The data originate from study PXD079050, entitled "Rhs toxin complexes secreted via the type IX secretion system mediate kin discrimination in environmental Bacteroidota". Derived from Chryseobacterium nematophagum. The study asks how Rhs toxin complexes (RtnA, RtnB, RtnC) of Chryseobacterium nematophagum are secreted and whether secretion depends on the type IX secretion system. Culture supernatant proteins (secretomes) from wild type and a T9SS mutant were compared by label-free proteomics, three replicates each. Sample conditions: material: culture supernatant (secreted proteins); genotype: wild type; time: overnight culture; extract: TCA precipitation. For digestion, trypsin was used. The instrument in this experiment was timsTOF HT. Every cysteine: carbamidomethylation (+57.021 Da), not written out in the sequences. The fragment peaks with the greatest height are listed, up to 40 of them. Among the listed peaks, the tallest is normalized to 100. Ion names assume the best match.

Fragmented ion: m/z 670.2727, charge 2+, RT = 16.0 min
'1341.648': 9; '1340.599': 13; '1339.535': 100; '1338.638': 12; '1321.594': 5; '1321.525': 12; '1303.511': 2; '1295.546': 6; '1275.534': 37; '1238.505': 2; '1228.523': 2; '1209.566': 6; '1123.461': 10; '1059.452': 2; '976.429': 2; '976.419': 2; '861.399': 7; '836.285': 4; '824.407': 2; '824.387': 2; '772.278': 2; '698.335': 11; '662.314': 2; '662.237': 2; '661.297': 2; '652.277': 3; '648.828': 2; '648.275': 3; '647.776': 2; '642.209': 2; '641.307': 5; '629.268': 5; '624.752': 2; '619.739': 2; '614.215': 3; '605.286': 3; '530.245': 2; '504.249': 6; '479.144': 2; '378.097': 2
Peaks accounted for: 1339.535 [precursor] | 698.335 [y8] | 1123.461 [y11] | 861.399 [y9] | 504.249 [y6] | 641.307 [y7] | 836.285 [b7] | 614.215 [a5] | 976.419 [y10] | 1238.505 [y12] | 479.144 [b4] | 619.739 [y12^2] | 642.209 [b5]
Rank 1: TDM[Oxidation]DYGHGGASGR
ID confidence: 0.99
Close rivals: -
Molecular formula: C52H78N18O22S; Calculated monoisotopic mass: 1338.5259 Da; Intensity explained: 52%; Backbone bonds with an ion: 7 of 12; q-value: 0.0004; Stretches of unproven order: G8-R13